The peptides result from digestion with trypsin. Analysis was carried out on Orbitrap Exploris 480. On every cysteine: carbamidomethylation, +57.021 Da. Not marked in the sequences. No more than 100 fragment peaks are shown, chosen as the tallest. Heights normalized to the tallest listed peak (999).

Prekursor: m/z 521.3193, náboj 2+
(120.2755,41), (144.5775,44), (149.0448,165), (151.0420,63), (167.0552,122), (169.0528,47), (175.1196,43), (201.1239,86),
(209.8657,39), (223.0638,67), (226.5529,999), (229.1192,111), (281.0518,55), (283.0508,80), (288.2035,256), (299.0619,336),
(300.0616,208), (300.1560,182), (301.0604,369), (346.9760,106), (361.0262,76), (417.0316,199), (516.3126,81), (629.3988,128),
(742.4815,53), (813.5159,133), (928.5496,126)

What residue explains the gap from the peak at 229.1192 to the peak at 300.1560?
They sit 71.0368 apart, and that matches alanine (A) (residue mass 71.0371).

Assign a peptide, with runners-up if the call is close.
IDALILDLR
Match confidence: 98%

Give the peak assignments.
288.2035 y2
300.1560 b3
813.5159 y7
629.3988 y5
928.5496 y8
229.1192 b2
201.1239 a2
516.3126 y4
742.4815 y6
175.1196 y1

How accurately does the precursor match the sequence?
+1.0 ppm, based on a calculated m/z of 521.3188.

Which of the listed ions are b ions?
b2 and b3.

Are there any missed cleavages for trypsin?
None were missed.

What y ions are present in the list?
y1, y2, y4, y5, y6, y7 and y8.